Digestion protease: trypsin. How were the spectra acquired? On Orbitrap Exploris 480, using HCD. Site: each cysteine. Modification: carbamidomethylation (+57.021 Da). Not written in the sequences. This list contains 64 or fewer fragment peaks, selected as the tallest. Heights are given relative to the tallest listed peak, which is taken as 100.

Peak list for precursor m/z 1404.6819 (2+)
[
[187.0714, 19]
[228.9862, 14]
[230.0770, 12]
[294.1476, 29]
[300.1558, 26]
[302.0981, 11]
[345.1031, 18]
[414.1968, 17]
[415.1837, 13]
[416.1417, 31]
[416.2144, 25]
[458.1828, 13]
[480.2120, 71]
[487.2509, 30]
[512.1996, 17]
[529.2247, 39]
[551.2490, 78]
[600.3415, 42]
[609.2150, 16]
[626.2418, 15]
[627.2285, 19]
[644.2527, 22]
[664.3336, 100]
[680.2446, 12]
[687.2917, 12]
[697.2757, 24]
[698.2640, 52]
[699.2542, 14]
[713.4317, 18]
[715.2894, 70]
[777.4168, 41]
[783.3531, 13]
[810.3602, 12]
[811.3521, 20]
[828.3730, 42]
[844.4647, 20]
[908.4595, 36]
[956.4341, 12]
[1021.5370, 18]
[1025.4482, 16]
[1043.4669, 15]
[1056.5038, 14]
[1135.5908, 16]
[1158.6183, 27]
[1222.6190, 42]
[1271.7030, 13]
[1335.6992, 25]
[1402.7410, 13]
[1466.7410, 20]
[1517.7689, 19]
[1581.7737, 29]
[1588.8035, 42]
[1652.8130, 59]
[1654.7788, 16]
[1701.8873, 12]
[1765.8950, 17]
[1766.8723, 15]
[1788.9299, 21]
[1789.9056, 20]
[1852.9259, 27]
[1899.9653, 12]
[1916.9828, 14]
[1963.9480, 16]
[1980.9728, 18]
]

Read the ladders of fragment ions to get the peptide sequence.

For the precursor at m/z 1404.6819 in charge state 2+, the neutral mass is 2807.349 Da.

y series, C-terminal residue first, counted from water plus a proton (19.018):
y2 294.1476: +275.1298 = possibly F + Q, or K + M(+15.99) (order not shown)
y 480.2120: +186.0644 = possibly W, or A + D, or E + G (order not shown)
y 551.2490: +71.0370 = A
y 664.3336: +113.0846 = L/I
y 777.4168: +113.0832 = L/I
y 908.4595: +131.0427 = M
y 1021.5370: +113.0775 = L/I
y 1135.5908: +114.0538 = N
y 1222.6190: +87.0282 = S
y 1335.6992: +113.0802 = L/I
y 1466.7410: +131.0418 = M
y 1581.7737: +115.0327 = D
y 1652.8130: +71.0393 = A
y 1765.8950: +113.0820 = L/I
y 1852.9259: +87.0309 = S
y 1980.9728: +128.0469 = Q
Intact peptide (MH+) less the final y ion: 827.38 = a gap (residues unknown)

b series, read from the N-terminus, beginning at a proton (1.007):
b 187.0714: +186.0641 = possibly W, or A + D, or E + G (order not shown)
b 300.1558: +113.0844 = L/I
b 414.1968: +114.0410 = N
b 529.2247: +115.0279 = D
b 644.2527: +115.0280 = D
b 715.2894: +71.0367 = A
b 828.3730: +113.0836 = L/I
b 956.4341: +128.0611 = Q
b 1043.4669: +87.0328 = S

These singly charged ions give only part of the sequence: <186.0641>LNDDALQSLADMLSNLMLLA<186.0644><275.1298>. Read L as L or I.

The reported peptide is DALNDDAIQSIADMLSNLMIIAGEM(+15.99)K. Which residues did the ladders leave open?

186.0641: DA, 186.064 by calculation
186.0644: GE, 186.064 by calculation
275.1298: M(+15.99)K, 275.130 by calculation
Peptide mass: 2807.339 Da (calculated).

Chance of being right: 0.99
Explained peaks: 187.0714: b2 | 230.0770: int(ND) | 294.1476: y2 | 300.1558: b3 | 302.0981: int(DDA) | 345.1031: int(NDD) | 414.1968: b4 | 415.1837: int(DDAI) | 416.1417: int(NDDA) | 416.2144: y4-64 | 480.2120: y4 | 487.2509: y5-64 | 512.1996: b5-17 | 529.2247: b5 | 551.2490: y5 | 626.2418: b6-18 | 627.2285: b6-17 | 644.2527: b6 | 664.3336: y6 | 687.2917: a7 | 697.2757: b7-18 | 698.2640: b7-17 | 715.2894: b7 | 777.4168: y7 | 810.3602: b8-18 | 811.3521: b8-17 | 828.3730: b8 | 844.4647: y8-64 | 908.4595: y8 | 956.4341: b9 | 1021.5370: y9 | 1025.4482: b10-18 | 1043.4669: b10 | 1135.5908: y10 | 1158.6183: y11-64 | 1222.6190: y11 | 1271.7030: y12-64 | 1335.6992: y12 | 1402.7410: y13-64 | 1466.7410: y13 | 1517.7689: y14-64 | 1581.7737: y14 | 1588.8035: y15-64 | 1652.8130: y15 | 1701.8873: y16-64 | 1765.8950: y16 | 1788.9299: y17-64 | 1852.9259: y17 | 1916.9828: y18-64 | 1963.9480: y18-17 | 1980.9728: y18